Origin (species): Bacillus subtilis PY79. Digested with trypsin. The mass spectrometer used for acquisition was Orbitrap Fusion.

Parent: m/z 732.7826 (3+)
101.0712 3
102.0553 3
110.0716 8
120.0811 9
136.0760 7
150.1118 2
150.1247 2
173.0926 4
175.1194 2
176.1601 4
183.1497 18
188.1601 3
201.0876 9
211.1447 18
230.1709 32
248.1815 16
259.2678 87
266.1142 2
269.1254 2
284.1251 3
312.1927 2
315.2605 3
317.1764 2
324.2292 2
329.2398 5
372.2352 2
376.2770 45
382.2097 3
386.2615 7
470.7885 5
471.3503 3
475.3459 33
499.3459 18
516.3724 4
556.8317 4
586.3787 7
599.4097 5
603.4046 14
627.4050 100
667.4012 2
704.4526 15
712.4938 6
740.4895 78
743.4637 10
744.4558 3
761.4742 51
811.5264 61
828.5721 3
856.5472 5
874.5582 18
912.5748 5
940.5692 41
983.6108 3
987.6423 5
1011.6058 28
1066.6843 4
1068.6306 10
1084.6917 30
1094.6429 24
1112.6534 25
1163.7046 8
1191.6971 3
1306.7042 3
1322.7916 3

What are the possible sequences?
{"(tmt)-VGLQIAEATPLIGTQVK(tmt)": 0.99}

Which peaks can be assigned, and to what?
376.2770	y1 +K(tmt)
475.3459	y2 +V
603.4046	y3 +Q
704.4526	y4 +T
761.4742	y5 +G
874.5582	y6 +I
987.6423	y7 +L
1084.6917	y8 +P
329.2398	b1 +(tmt)-V
386.2615	b2 +G
499.3459	b3 +L
627.4050	b4 +Q
740.4895	b5 +I
811.5264	b6 +A
940.5692	b7 +E
1011.6058	b8 +A
1112.6534	b9 +T
1322.7916	b11 +PL
586.3787	y3-NH3
743.4637	y5-H2O
372.2352	y5-H2O²⁺
856.5472	y6-H2O
1066.6843	y8-H2O
1094.6429	b9-H2O
1191.6971	b10-H2O
471.3503	a3
599.4097	a4
712.4938	a5
912.5748	a7
983.6108	a8
173.0926	AT internal
183.1497	PL-CO internal
201.0876	AE internal
211.1447	PL internal
312.1927	TPL internal
324.2292	PLI internal
101.0712	Q immonium
102.0553	E immonium
230.1709	cleaved tag

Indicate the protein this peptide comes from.
Menaquinol:cytochrome c reductase cytochrome b subunit (qcrB, P46912), residues 158 to 174.

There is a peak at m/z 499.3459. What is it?
m/z 499.3459 is identified as b3, representing the first 3 residues (VGL), charge 1+.